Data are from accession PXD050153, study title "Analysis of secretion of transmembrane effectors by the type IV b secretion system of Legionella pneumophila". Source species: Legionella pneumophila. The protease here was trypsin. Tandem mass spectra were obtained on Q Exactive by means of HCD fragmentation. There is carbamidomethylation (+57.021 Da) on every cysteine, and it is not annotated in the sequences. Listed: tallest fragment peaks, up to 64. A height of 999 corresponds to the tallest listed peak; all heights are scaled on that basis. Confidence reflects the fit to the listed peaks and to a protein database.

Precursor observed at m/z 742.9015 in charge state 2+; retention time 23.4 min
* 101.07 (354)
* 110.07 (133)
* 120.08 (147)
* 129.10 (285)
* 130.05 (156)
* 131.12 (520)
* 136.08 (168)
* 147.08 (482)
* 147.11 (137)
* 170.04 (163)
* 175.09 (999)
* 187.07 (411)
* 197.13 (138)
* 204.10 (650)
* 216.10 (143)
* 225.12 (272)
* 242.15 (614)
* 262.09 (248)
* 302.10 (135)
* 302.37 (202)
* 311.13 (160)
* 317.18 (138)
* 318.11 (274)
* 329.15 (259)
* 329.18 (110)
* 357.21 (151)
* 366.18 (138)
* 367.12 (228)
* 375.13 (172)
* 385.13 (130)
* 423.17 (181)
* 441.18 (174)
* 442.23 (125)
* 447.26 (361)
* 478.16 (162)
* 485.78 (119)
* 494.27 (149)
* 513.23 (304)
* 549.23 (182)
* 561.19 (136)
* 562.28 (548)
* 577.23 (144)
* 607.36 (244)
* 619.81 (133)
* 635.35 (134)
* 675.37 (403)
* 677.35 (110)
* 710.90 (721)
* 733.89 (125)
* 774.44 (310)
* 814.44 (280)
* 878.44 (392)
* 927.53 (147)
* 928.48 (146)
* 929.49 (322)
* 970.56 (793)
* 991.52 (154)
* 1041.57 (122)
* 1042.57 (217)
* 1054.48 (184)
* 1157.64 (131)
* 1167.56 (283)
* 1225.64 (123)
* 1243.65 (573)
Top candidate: KLDHLGADLIM[Oxidation]SR
Confidence: tentative, 55%
Competing matches: something else (tentative, 45%)
Precursor neutral mass: 1483.788 Da
Fragment annotation:
* 101.07 (354) [?]
* 110.07 (133) [imm(H)]
* 120.08 (147) [?]
* 129.10 (285) [?]
* 130.05 (156) [?]
* 131.12 (520) [?]
* 136.08 (168) [?]
* 147.08 (482) [?]
* 147.11 (137) [?]
* 170.04 (163) [?]
* 175.09 (999) [?]
* 187.07 (411) [?]
* 197.13 (138) [?]
* 204.10 (650) [?]
* 216.10 (143) [?]
* 225.12 (272) [?]
* 242.15 (614) [?]
* 262.09 (248) [?]
* 302.10 (135) [?]
* 302.37 (202) [?]
* 311.13 (160) [?]
* 317.18 (138) [?]
* 318.11 (274) [?]
* 329.15 (259) [?]
* 329.18 (110) [?]
* 357.21 (151) [b3]
* 366.18 (138) [?]
* 367.12 (228) [?]
* 375.13 (172) [?]
* 385.13 (130) [?]
* 423.17 (181) [?]
* 441.18 (174) [?]
* 442.23 (125) [?]
* 447.26 (361) [?]
* 478.16 (162) [?]
* 485.78 (119) [?]
* 494.27 (149) [b4]
* 513.23 (304) [?]
* 549.23 (182) [?]
* 561.19 (136) [?]
* 562.28 (548) [?]
* 577.23 (144) [?]
* 607.36 (244) [b5]
* 619.81 (133) [?]
* 635.35 (134) [y5]
* 675.37 (403) [?]
* 677.35 (110) [?]
* 710.90 (721) [parent-CH4SO^2]
* 733.89 (125) [parent-H2O^2]
* 774.44 (310) [?]
* 814.44 (280) [y8-CH4SO]
* 878.44 (392) [y8]
* 927.53 (147) [y9-CH4SO]
* 928.48 (146) [?]
* 929.49 (322) [?]
* 970.56 (793) [?]
* 991.52 (154) [y9]
* 1041.57 (122) [?]
* 1042.57 (217) [?]
* 1054.48 (184) [?]
* 1157.64 (131) [?]
* 1167.56 (283) [?]
* 1225.64 (123) [?]
* 1243.65 (573) [?]